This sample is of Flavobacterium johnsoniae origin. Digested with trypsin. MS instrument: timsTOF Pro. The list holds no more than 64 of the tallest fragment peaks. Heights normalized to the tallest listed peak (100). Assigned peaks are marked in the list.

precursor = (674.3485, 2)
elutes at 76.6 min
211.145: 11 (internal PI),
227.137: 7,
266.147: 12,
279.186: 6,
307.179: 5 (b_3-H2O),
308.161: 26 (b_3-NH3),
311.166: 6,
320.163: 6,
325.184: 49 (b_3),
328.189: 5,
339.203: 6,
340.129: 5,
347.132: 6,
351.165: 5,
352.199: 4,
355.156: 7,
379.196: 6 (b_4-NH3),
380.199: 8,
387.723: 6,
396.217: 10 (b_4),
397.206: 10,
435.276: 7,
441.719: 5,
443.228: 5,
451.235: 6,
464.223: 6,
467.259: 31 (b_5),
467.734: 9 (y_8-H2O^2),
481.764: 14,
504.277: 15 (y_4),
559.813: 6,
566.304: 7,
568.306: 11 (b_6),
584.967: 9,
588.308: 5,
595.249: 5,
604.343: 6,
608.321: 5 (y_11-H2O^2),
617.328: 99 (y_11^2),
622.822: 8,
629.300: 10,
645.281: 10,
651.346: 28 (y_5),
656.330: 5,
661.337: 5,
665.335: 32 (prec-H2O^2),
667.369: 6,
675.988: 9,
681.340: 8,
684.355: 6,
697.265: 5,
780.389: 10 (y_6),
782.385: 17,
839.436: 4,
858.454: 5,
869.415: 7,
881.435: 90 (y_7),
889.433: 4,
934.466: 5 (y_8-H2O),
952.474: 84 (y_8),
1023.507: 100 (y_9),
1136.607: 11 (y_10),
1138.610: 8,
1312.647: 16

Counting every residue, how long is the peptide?
12 residues in total.

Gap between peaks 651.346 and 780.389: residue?
A difference of 129.043 is observed; it matches glutamate (E), residue mass 129.043.

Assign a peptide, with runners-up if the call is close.
NPIAATEFTLDR (confidence 99%)

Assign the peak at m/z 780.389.
m/z 780.389 is assigned as y_6, that is, the last 6 residues (EFTLDR), charge 1+.

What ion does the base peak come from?
The peak at m/z 1023.507 comes from y_9, that is, the last 9 residues (AATEFTLDR), charge 1+.

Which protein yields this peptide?
Isocitrate dehydrogenase [NADP] (SAMN05444388_10679, A0A1M5PWD0), residues 519 to 530.